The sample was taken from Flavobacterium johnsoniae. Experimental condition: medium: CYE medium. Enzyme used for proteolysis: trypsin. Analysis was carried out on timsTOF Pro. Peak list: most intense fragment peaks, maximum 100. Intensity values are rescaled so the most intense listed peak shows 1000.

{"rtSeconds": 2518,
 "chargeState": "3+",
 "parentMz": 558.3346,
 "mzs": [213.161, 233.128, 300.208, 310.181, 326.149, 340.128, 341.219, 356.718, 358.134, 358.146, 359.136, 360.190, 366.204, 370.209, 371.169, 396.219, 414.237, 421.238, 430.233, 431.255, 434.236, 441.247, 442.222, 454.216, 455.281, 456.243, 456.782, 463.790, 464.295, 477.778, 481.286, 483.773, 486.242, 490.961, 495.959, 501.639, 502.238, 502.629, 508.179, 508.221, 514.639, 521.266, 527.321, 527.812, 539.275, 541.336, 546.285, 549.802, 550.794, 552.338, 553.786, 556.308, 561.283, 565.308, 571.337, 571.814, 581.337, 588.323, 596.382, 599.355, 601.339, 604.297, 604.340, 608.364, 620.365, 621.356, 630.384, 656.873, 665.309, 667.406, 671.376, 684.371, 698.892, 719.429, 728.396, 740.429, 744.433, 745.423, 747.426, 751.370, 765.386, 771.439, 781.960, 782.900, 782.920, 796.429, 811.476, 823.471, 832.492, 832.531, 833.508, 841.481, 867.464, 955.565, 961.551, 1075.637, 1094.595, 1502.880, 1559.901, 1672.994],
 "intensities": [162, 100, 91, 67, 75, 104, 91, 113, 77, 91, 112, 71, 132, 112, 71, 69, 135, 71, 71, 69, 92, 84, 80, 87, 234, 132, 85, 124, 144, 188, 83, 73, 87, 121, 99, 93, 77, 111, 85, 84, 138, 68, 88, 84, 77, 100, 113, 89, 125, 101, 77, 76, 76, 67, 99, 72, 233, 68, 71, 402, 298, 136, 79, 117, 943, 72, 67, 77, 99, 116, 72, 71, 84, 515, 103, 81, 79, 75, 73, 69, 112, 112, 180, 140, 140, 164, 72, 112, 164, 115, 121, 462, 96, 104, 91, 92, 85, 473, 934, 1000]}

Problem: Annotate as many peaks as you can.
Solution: 620.365 -> y6+; 719.429 -> y7+ +V; 961.551 -> y9+ +EI; 481.286 -> y9++; 630.384 -> y12++ +GKI; 1502.880 -> y14+ +KD; 1559.901 -> y15+ +G; 414.237 -> b4+; 599.355 -> b6+ +GK; 356.718 -> b7++ +I; 841.481 -> b8+ +E; 421.238 -> b8++; 477.778 -> b9++ +I; 527.321 -> b10++ +V; 621.356 -> b12++ +ST; 656.873 -> b13++ +A; 771.439 -> y15-H2O++; 396.219 -> b4-H2O+; 581.337 -> b6-H2O+; 823.471 -> b8-H2O+; 698.892 -> b14-NH3++; 552.338 -> prec-H2O+++; 1672.994 -> prec+

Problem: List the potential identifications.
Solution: IGKDGKIEIVSTATIK
Chance of being right: 0.99

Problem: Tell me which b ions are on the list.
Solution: b4, b6, b7, b8, b9, b10, b12 and b13.

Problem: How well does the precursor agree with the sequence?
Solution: The calculated m/z is 558.3330, so the error is +2.9 ppm.

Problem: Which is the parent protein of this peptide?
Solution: GldJ (gldJ, Q8KRM8), residues 391 to 406.